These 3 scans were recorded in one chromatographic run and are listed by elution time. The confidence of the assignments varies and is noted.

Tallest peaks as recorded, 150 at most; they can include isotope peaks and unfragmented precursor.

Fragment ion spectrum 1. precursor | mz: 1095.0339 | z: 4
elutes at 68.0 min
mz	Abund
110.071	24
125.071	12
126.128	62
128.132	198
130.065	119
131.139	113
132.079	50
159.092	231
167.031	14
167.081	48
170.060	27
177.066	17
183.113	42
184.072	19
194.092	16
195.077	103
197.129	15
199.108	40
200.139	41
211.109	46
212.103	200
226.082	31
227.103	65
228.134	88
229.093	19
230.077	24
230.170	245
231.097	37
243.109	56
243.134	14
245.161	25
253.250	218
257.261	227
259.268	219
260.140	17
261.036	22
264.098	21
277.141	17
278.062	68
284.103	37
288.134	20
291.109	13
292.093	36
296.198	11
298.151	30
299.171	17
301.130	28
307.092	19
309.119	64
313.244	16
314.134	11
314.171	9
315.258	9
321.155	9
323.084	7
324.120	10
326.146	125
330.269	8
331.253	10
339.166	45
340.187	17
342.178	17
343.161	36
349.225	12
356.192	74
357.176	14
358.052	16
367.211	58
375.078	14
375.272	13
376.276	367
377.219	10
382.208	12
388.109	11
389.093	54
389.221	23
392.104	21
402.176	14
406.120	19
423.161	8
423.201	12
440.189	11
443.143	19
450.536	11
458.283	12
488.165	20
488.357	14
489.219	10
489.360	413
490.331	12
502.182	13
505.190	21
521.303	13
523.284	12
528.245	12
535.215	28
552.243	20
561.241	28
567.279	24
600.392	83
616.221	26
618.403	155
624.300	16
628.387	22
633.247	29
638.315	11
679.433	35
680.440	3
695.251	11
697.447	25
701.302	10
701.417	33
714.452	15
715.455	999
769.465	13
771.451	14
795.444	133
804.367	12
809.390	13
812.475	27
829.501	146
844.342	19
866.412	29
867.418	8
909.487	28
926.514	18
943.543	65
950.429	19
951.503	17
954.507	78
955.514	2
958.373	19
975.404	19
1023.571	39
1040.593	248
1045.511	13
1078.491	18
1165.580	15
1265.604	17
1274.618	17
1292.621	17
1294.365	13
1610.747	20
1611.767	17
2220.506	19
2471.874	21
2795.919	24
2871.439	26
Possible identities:
* LNQC[+45.9877]QLDNINALEPDHRVESEAGLTETWNPNNPELK[+229.1629] | fairly confident
Neutral mass: 4376.106 Da
Fragment assignments:
y1: 376.276
y2: 489.360
y3: 618.403
y4: 715.455
y5: 829.501
y6: 943.543
y7: 1040.593
b2: 228.134
b3: 356.192
b4: 505.190
b5: 633.247
b8: 975.404
y3-18: 600.392
y4-18: 697.447
y4-18^2: 349.225
y5-17: 812.475
y6-17: 926.514
y7-17: 1023.571
b2-17: 211.109
b3-17: 339.166
b4-17: 488.165
b5-17: 616.221
b8-17: 958.373
a2: 200.139
internal-EP-28: 199.108
internal-NP: 212.103
internal-EP: 227.103
internal-NN: 229.093
internal-DN: 230.077
internal-TE: 231.097
internal-NQ: 243.109
internal-LE: 243.134
internal-TW-28: 260.140
internal-QC[+45.9877]: 278.062
internal-TW: 288.134
internal-INA: 299.171
internal-WN: 301.130
internal-ALE: 314.171
internal-NPN: 326.146
internal-LEP: 340.187
internal-NIN: 342.178
internal-LDN: 343.161
internal-QLD: 357.176
internal-NQC[+45.9877]: 392.104
internal-TWN: 402.176
internal-QC[+45.9877]Q: 406.120
internal-PNNP: 423.201
internal-NPNN: 440.189
internal-PNNPE: 552.243
imm(H): 110.071
imm(W): 159.092
whole tag: 230.170
reporter ion: 126.128
reporter ion: 128.132
reporter ion: 131.139

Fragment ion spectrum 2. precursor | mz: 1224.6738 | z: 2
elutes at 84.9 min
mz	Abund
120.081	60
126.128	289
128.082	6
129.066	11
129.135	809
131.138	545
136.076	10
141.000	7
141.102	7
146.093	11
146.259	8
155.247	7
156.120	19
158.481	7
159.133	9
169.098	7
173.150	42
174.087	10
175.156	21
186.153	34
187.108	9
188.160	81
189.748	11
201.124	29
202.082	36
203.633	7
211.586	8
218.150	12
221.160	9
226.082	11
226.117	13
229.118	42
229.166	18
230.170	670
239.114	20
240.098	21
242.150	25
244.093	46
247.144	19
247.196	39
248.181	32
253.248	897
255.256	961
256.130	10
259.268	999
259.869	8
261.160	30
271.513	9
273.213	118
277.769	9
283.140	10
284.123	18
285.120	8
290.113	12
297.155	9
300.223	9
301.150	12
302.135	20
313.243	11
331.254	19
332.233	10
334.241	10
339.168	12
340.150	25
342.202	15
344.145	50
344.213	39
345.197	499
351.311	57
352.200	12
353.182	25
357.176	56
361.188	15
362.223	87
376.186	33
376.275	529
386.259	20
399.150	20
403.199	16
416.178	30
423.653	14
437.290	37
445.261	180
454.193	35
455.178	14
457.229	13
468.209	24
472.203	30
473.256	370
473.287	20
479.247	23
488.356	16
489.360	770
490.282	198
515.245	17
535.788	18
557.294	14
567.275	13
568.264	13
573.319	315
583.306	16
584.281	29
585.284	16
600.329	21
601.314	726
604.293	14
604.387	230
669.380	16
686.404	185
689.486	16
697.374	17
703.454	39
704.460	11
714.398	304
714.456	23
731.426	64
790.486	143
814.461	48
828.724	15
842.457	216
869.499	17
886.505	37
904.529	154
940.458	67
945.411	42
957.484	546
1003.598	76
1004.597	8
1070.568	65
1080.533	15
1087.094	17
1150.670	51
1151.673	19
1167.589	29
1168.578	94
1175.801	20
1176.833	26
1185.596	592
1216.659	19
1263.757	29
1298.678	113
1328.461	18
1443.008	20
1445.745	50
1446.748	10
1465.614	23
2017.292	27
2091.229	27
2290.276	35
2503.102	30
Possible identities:
* [TMT6plex]-N[Deamidated]QQLQDLDLFVNSVDLK[TMT6plex] | tentative
* [TMT6plex]-N[Deamidated]QQLQDLDIFVNSVDIK[TMT6plex] | tentative
* [TMT6plex]-NQ[Deamidated]QLQDLDLFVNSVDLK[TMT6plex] | doubtful
Neutral mass: 2447.333 Da
Fragment assignments for the first candidate:
y1: 376.275
y2: 489.360
y3: 604.387
y4: 703.454
y5: 790.486
y6: 904.529
y7: 1003.598
y8: 1150.670
y9: 1263.757
b1: 345.197
b2: 473.256
b3: 601.314
b4: 714.398
b5: 842.457
b6: 957.484
b7: 1070.568
b8: 1185.596
b9: 1298.678
b10: 1445.745
b3-18: 583.306
b4-17: 697.374
b6-17: 940.458
b8-18: 1167.589
b8-17: 1168.578
a2: 445.261
a3: 573.319
a4: 686.404
a5: 814.461
internal-SV-18: 169.098
internal-NS-28: 174.087
internal-SV: 187.108
internal-DL-28: 201.124
internal-NS: 202.082
internal-DL: 229.118
internal-QL: 242.150
internal-QD: 244.093
internal-FV: 247.144
internal-LF: 261.160
internal-VNS-18: 283.140
internal-SVD-18: 284.123
internal-VNS: 301.150
internal-SVD: 302.135
internal-LDL: 342.202
internal-DLD: 344.145
internal-LQD: 357.176
internal-FVN: 361.188
internal-DLF: 376.186
internal-NSVD: 416.178
internal-DLDL: 457.229
internal-QDLD: 472.203
imm(F): 120.081
whole tag: 230.170
reporter ion: 126.128
reporter ion: 129.135
reporter ion: 131.138
y4 iso1: 704.460
y7 iso1: 1004.597
y8 iso1: 1151.673
b10 iso1: 1446.748

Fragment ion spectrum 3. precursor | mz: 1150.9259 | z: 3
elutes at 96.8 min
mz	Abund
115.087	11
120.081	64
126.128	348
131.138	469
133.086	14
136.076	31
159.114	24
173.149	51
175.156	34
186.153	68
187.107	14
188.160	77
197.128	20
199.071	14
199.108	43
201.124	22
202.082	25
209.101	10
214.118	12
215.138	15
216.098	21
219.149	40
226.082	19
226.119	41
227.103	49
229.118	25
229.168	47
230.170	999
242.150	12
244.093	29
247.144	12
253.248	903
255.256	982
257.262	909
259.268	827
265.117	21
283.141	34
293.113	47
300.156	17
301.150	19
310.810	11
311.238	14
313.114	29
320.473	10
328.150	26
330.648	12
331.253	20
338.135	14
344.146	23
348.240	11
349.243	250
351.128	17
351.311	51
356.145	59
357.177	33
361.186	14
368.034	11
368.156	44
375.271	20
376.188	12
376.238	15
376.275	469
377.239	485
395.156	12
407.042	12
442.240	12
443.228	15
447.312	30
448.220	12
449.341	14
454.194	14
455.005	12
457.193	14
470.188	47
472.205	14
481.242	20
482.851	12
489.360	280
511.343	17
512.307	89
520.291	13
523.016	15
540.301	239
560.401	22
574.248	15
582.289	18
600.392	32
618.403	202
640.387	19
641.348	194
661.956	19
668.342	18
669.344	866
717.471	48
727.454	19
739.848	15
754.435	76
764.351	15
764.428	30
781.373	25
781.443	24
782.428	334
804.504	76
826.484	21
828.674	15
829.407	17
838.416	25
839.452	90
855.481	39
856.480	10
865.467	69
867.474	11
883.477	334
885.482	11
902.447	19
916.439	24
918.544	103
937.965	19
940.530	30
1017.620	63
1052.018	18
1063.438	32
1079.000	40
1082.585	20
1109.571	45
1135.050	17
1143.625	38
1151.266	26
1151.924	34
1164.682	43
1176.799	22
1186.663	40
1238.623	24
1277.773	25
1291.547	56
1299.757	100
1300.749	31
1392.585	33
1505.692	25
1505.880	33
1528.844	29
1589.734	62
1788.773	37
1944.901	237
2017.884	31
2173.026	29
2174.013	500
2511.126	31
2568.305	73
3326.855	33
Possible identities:
* [TMT6plex]-FYEITPEENSQLQDLDIFVNSVEIK[TMT6plex] + a sodium ion in place of a proton (+21.982 Da) (site open) | fairly confident
Neutral mass: 3449.756 Da
Fragment assignments:
y1: 376.275
y2: 489.360
y3: 618.403
y4: 717.471
y5: 804.504
y6: 918.544
y7: 1017.620
y8: 1164.682
y9: 1277.773
y11: 1505.880
y20: 2568.305
b1: 377.239
b2: 540.301
b3: 669.344
b4: 782.428
b5: 883.477
b7: 1109.571
b11: 1589.734
b16: 2174.013
y3-18: 600.392
b5-18: 865.467
a1: 349.243
a2: 512.307
a3: 641.348
a4: 754.435
a5: 855.481
internal-SV-28: 159.114
internal-SV: 187.107
internal-IT-18: 197.128
internal-TP: 199.108
internal-DL-28: 201.124
internal-NS: 202.082
internal-VN: 214.118
internal-IT: 215.138
internal-SQ: 216.098
internal-FV-28: 219.149
internal-PE: 227.103
internal-DL: 229.118
internal-QL: 242.150
internal-QD: 244.093
internal-FV: 247.144
internal-YE-28: 265.117
internal-VNS-18: 283.141
internal-YE: 293.113
internal-VNS: 301.150
internal-TPE: 328.150
internal-DLD: 344.146
internal-LQD: 357.177
internal-FVN: 361.186
internal-DIF: 376.188
internal-NSQL: 443.228
internal-FVNS: 448.220
internal-QDLD: 472.205
imm(F): 120.081
imm(Y): 136.076
whole tag: 230.170
reporter ion: 126.128
reporter ion: 131.138
a5 iso1: 856.480

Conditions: Material from Lathyrus oleraceus subsp. oleraceus was analysed. The sample: material: seed protein isolate. Cleavage enzyme: trypsin. Instrument used: Q Exactive.